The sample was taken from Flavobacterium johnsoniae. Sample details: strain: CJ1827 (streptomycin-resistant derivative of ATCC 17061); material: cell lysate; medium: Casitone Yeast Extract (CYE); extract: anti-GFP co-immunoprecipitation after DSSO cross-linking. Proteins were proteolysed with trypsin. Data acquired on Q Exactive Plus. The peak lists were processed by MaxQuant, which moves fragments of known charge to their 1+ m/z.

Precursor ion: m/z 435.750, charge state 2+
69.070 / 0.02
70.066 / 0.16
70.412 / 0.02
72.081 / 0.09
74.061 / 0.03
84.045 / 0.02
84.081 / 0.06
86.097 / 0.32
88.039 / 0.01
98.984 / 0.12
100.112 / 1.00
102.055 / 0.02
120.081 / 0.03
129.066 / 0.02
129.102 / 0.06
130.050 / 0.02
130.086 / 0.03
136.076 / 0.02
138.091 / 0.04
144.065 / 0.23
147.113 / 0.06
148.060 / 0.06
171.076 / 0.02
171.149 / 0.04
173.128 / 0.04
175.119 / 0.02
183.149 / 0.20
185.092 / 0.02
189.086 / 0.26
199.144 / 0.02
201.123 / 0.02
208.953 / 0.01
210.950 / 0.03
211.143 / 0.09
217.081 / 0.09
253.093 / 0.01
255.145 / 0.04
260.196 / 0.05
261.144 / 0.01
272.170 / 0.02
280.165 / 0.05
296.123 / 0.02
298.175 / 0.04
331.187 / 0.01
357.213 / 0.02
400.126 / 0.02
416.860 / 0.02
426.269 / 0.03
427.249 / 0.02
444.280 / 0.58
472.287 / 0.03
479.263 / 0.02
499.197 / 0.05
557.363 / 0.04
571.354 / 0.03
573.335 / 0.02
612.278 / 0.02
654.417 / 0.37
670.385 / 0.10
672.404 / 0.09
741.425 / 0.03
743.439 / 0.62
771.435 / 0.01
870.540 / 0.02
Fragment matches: y1 at 147.113; y2 at 260.196; y4 at 444.280; y5 at 557.363; y6 at 654.417; b2 at 217.081; y1-H2O at 129.102; y1-NH3 at 130.086; y4-H2O at 426.269; b3-H2O at 296.123; a1 at 88.039; a2 at 189.086; IPS-H2O internal at 280.165; IPS internal at 298.175; imm. P at 70.066; imm. T at 74.061; imm. K-NH3 at 84.081; imm. L/I at 86.097
Sequence: DTPIPSIK (0.99)
Elemental formula: C39H67N9O13
Calculated monoisotopic mass: 869.4858 Da
Bond coverage: 5 of 7
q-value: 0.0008
From protein: Uncharacterized protein (SAMN05444388_108177, A0A1M5RL74)
Species: Flavobacterium johnsoniae
Precursor neutral mass: 869.485 Da
Residues the ladder does not order: D1-T2, P5-S6